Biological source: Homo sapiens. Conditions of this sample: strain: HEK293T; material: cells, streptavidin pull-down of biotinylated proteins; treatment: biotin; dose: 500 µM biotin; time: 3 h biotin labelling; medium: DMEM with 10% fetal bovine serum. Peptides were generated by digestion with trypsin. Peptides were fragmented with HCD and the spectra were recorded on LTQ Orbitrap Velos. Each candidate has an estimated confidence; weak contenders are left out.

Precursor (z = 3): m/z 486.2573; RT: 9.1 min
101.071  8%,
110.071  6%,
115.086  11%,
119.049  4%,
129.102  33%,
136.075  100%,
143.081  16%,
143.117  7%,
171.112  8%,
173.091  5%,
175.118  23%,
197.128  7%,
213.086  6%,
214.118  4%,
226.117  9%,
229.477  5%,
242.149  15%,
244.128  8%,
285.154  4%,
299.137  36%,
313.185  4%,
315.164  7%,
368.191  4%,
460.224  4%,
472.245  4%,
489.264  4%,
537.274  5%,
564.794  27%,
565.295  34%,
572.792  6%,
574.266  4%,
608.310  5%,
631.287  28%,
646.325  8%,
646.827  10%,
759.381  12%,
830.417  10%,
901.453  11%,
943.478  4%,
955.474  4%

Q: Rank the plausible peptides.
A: AAVAATAAAKGNGGGGGR
Confidence: high

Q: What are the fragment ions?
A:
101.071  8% [?],
110.071  6% [?],
115.086  11% [a2],
119.049  4% [?],
129.102  33% [?],
136.075  100% [?],
143.081  16% [b2],
143.117  7% [?],
171.112  8% [?],
173.091  5% [?],
175.118  23% [y1],
197.128  7% [?],
213.086  6% [?],
214.118  4% [AAA internal],
226.117  9% [AAT-H2O internal],
229.477  5% [?],
242.149  15% [b3],
244.128  8% [AAT internal],
285.154  4% [?],
299.137  36% [?],
313.185  4% [b4],
315.164  7% [AATA internal],
368.191  4% [?],
460.224  4% [y6],
472.245  4% [?],
489.264  4% [?],
537.274  5% [y13++],
564.794  27% [?],
565.295  34% [?],
572.792  6% [y14++],
574.266  4% [y7],
608.310  5% [y15++],
631.287  28% [y8],
646.325  8% [?],
646.827  10% [?],
759.381  12% [y9],
830.417  10% [y10],
901.453  11% [y11],
943.478  4% [?],
955.474  4% [y12-NH3]

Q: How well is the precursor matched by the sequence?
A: Calculated m/z 486.2587 implies an error of -2.9 ppm.

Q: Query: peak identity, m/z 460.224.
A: The signal at m/z 460.224 corresponds to y6, namely the last 6 residues (GGGGGR), charge 1+.